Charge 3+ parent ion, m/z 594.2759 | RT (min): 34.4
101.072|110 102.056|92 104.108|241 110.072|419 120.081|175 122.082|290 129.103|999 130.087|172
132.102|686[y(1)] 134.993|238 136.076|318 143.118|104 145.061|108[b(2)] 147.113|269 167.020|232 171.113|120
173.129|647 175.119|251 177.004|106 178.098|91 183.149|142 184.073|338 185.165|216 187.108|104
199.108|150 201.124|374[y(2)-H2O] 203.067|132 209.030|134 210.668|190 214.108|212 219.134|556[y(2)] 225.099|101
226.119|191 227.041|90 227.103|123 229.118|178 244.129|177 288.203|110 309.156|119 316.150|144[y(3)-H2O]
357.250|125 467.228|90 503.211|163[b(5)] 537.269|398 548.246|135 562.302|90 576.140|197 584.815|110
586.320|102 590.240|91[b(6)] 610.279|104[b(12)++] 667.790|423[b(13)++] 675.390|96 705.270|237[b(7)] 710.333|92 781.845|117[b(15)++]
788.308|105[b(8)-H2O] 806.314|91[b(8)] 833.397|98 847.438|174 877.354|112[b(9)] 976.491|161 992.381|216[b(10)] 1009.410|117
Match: SGDKDSDTADKVDIDSI (confidence 0.99)
PTMs: none
Elemental formula: C71H117N19O34
Mass error: +2.7 ppm
Explained intensity: 27%
Cleavages seen: 11 of 16
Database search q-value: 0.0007
Measured neutral mass: 1779.806 Da
Order not shown by the fragments: S1-G2, D3-D5, K11-V12, I14-D15

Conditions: Sample from Macrostomum lignano. Recorded for this sample: strain: DV1. Digest: trypsin. Which instrument and fragmentation? Q Exactive and HCD.